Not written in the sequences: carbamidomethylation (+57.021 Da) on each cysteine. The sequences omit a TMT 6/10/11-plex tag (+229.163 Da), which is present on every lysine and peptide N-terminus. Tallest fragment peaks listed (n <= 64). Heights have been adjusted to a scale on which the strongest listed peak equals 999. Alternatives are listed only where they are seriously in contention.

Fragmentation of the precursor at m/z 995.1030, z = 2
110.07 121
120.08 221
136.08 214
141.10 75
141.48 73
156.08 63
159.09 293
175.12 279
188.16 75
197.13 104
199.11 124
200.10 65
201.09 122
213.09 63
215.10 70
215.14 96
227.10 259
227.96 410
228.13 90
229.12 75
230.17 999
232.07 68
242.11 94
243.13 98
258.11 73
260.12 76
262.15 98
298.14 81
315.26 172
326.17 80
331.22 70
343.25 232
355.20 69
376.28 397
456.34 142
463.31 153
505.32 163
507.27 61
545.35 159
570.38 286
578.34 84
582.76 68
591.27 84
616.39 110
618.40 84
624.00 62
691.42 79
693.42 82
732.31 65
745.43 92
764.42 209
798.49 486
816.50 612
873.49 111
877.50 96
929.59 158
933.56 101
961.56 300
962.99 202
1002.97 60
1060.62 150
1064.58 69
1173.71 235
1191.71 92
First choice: LLNLDYVLPTIEK
P(correct): 99%
PTMs: only the fixed ones | Calculated monoisotopic mass: 1988.1964 Da | Intensity explained: 47% | Bond coverage: 10 of 12 | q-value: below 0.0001 | Measured neutral mass: 1988.191 Da | Residues the ladder does not order: L4-D5, P9-T10
Annotation: 230.17: cleaved tag, 816.50: y5, 798.49: b5, 376.28: y1, 961.56: b6, 570.38: b3, 1173.71: b8, 343.25: b1, 136.08: Imm-Y, 315.26: a1, 505.32: y2, 929.59: y6, 1060.62: b7, 456.34: b2, 933.56: a6, 1191.71: y8, 618.40: y3

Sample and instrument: Material from Drosophila melanogaster was analysed. Conditions of this sample: material: embryos; time: 18-24 h after egg laying; extract: anti-HA immunoprecipitation; mixed conditions: BRWD3-HA IP and Oregon-R control IP, 3 replicates each. Peptides were generated by digestion with trypsin. Fragment spectra were generated by HCD and measured on Orbitrap Fusion.